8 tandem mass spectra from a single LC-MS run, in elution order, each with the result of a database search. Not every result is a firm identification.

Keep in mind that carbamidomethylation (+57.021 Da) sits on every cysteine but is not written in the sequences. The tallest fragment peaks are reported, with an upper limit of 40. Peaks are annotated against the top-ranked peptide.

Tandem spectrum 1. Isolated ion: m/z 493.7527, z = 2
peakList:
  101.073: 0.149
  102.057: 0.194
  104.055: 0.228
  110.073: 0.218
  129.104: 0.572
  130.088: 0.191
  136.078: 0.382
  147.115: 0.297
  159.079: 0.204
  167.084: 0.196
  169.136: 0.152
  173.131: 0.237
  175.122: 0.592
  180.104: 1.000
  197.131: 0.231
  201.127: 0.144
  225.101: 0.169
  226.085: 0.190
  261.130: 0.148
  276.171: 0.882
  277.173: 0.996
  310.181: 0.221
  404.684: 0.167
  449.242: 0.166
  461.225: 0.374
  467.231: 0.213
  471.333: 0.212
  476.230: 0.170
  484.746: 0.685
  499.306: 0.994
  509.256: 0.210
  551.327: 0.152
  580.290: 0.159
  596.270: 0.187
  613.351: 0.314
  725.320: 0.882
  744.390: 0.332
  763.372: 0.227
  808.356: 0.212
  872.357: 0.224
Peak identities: 175.122: y(1) +R | 499.306: y(4) +PVQ | 613.351: y(5) +N | 744.390: y(6) +M | 225.101: b(2)-H2O | 226.085: b(2)-NH3 | 101.073: a(1) | 484.746: precursor-H2O 2+ | 104.055: imm M
Rank 1: QNMNPVQR - confident, 99%
Modifications: none; Mass error: +14.7 ppm; Cleavages seen: 4 of 7; Observed mass: 985.491 Da

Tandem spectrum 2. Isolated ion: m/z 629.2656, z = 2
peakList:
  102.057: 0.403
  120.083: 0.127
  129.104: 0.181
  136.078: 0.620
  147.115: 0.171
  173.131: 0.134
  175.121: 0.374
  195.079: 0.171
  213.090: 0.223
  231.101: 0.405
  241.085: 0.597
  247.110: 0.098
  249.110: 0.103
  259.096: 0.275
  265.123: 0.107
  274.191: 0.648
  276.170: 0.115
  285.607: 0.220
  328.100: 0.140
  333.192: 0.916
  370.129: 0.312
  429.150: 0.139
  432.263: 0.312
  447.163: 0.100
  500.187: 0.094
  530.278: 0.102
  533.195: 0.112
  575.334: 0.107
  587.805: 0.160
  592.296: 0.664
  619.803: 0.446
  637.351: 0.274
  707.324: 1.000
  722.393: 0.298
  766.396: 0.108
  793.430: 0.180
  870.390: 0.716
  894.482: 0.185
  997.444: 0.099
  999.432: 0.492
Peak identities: 175.121: y(1) +R | 276.170: y(2) +T | 333.192: y(3) +G | 432.263: y(4) +V | 592.296: y(5) +C | 707.324: y(6) +D | 870.390: y(7) +Y | 999.432: y(8) +E | 259.096: b(2) +EE | 241.085: b(2)-H2O | 370.129: b(3)-H2O | 533.195: b(4)-H2O | 102.057: a(1) | 231.101: a(2) | 136.078: imm Y
Rank 1: EEEYDCVGTR - confident, 99%
Modifications: only the fixed ones; Mass error: +14.9 ppm; Cleavages seen: 8 of 9; Observed mass: 1256.517 Da

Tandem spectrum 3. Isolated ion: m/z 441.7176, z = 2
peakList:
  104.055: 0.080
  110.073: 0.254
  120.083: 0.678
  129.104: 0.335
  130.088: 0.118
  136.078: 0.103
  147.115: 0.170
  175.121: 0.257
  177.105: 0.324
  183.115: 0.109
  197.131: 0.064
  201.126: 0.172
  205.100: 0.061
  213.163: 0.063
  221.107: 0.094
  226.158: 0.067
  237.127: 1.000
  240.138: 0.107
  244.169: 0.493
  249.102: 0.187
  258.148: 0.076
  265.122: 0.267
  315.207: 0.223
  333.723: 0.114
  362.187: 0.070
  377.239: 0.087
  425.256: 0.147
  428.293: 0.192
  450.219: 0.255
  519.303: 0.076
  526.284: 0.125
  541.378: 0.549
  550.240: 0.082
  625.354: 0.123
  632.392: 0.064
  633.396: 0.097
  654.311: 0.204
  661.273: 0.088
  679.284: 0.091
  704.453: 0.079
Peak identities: 175.121: y(1) +R | 450.219: y(4) +GMS | 654.311: y(6) +GF | 201.126: a(2) | 258.148: a(3) | 104.055: imm M | 120.083: imm F
Rank 1: EVGFGMSR - fairly confident, 90%
Modifications: none; Mass error: +16.0 ppm; Cleavages seen: 3 of 7; Observed mass: 881.421 Da

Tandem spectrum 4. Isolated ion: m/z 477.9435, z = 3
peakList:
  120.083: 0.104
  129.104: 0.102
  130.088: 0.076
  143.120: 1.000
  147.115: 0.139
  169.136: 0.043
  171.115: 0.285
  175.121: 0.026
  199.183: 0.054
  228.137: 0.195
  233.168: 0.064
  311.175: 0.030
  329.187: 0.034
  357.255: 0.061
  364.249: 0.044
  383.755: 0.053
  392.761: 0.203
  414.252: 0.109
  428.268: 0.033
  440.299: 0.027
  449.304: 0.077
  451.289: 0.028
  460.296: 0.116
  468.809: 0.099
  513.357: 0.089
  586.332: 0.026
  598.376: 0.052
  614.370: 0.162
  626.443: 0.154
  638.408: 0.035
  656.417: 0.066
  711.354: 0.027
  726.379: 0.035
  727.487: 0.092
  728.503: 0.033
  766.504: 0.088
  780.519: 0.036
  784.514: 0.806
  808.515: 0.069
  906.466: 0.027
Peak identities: 175.121: y(1) +R | 586.332: y(10) 2+ | 233.168: a(2) | 120.083: imm F
Rank 1: FLIDQEGNIVKR - tentative, 60%
Observed mass: 1430.809 Da

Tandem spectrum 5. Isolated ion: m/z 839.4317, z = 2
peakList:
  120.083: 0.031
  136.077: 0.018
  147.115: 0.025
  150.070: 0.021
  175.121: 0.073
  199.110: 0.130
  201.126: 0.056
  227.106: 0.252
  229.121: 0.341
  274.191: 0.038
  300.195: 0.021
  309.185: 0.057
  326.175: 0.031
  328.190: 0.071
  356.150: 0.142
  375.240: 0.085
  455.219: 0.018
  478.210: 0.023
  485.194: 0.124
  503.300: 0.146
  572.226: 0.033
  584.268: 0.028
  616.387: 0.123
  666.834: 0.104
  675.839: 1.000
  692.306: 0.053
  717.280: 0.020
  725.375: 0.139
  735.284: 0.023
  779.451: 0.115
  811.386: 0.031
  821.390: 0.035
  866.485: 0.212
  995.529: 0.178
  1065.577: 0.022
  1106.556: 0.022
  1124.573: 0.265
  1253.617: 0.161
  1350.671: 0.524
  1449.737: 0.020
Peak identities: 175.121: y(1) +R | 274.191: y(2) +V | 375.240: y(3) +T | 503.300: y(4) +Q | 616.387: y(5) +I | 779.451: y(6) +Y | 866.485: y(7) +S | 995.529: y(8) +E | 1124.573: y(9) +E | 1253.617: y(10) +E | 1350.671: y(11) +P | 675.839: y(11) 2+ | 1449.737: y(12) +V | 725.375: y(12) 2+ | 229.121: b(2) +ID | 328.190: b(3) +V | 1106.556: y(9)-H2O | 666.834: y(11)-H2O 2+ | 201.126: a(2) | 300.195: a(3) | 199.110: internal-PE-CO | 227.106: internal-PE | 326.175: internal-VPE | 356.150: internal-PEE | 455.219: internal-VPEE | 485.194: internal-PEEE | 572.226: internal-PEEES | 136.077: imm Y
Rank 1: IDVPEEESYIQTVR - confident, 99%
Modifications: none; Mass error: +13.8 ppm; Cleavages seen: 12 of 13; Observed mass: 1676.849 Da

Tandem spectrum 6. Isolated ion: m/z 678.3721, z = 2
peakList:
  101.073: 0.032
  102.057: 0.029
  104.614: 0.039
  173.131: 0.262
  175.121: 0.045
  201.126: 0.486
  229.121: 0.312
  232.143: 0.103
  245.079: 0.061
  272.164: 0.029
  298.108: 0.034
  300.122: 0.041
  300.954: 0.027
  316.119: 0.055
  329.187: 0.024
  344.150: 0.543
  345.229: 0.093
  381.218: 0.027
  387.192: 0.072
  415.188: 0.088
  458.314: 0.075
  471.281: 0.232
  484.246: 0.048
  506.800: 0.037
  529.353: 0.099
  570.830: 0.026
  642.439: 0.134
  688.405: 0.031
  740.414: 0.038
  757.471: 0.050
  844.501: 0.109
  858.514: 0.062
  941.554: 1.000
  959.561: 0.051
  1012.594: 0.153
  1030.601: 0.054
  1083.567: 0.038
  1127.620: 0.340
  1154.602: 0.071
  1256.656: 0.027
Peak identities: 175.121: y(1) +R | 232.143: y(2) +G | 345.229: y(3) +I | 458.314: y(4) +I | 529.353: y(5) +A | 642.439: y(6) +L | 757.471: y(7) +D | 844.501: y(8) +S | 941.554: y(9) +P | 471.281: y(9) 2+ | 1012.594: y(10) +A | 506.800: y(10) 2+ | 1127.620: y(11) +D | 1256.656: y(12) +E | 229.121: b(2) +VE | 344.150: b(3) +D | 415.188: b(4) +A | 201.126: a(2) | 387.192: a(4) | 245.079: internal-ED | 298.108: internal-EDA-H2O | 300.122: internal-PSD | 316.119: internal-EDA | 484.246: internal-PSDLA | 102.057: imm E
Rank 1: VEDAPSDLAIIGR - confident, 99%
Modifications: none; Mass error: +15.0 ppm; Cleavages seen: 12 of 12; Observed mass: 1354.730 Da

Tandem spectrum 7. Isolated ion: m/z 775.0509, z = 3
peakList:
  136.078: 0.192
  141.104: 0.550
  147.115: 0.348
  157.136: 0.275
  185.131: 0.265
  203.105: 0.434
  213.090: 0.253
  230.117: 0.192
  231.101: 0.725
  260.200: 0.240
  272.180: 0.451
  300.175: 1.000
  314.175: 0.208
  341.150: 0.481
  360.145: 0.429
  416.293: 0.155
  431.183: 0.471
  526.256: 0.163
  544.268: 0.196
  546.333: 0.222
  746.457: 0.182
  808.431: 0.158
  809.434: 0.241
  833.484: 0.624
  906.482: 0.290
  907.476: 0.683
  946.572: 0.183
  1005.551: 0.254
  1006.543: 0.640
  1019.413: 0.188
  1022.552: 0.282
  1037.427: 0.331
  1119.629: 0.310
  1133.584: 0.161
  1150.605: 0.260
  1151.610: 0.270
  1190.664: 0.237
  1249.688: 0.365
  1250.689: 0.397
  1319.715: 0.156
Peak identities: 147.115: y(1) +K | 260.200: y(2) +I | 546.333: y(5) +AQS | 746.457: y(7) +TV | 833.484: y(8) +S | 946.572: y(9) +L | 1037.427: b(9) | 1019.413: b(9)-H2O | 136.078: imm Y
Rank 1: FGNHMADYTPDQLSTVAQSIK - fairly confident, 90%
Modifications: none; Mass error: +15.4 ppm; Cleavages seen: 7 of 20; Observed mass: 2322.131 Da
Probable co-eluting peptide: TEEALVNQDAFALK, charge 2, m/z 774.91; its peaks: 231.101: b(2) | 360.145: b(3) | 431.183: b(4) | 544.268: b(5) | 906.482: y(8) | 1005.551: y(9)

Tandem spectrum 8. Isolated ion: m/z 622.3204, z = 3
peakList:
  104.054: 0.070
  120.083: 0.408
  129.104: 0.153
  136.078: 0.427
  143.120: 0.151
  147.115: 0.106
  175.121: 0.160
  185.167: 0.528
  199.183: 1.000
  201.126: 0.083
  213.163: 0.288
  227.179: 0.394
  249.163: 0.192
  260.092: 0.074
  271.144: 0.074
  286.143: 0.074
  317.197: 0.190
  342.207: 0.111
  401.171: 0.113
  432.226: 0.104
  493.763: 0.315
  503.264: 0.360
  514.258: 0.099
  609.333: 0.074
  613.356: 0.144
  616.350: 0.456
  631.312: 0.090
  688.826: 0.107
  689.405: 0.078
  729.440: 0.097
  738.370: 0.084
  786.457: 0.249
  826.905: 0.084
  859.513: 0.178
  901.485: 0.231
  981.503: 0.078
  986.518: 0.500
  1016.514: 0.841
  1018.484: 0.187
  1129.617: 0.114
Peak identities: 175.121: y(1) +R | 613.356: y(5) | 986.518: y(8) +PFE | 493.763: y(8) 2+ | 631.312: y(11) 2+ +SGM | 688.826: y(12) 2+ +D | 826.905: y(14) 2+ +YL | 213.163: b(2) +IV | 185.167: a(2) | 260.092: internal-DSG | 104.054: imm M | 120.083: imm F | 136.078: imm Y
Rank 1: IVYLDSGMPFEHSITR - fairly confident, 90%
Modifications: none; Mass error: +11.0 ppm; Cleavages seen: 6 of 15; Observed mass: 1863.939 Da

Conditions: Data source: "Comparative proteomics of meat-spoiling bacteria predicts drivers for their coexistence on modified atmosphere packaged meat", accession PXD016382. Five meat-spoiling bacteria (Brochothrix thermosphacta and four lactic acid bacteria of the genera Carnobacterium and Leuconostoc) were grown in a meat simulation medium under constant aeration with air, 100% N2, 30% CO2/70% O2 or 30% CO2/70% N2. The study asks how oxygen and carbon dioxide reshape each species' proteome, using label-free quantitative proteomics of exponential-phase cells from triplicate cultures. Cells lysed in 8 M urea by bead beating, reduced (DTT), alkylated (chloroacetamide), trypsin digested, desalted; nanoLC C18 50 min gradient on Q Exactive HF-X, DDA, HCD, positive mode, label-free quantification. Protease: trypsin. For these measurements the instrument was Q Exactive HF-X and fragmentation was done by HCD.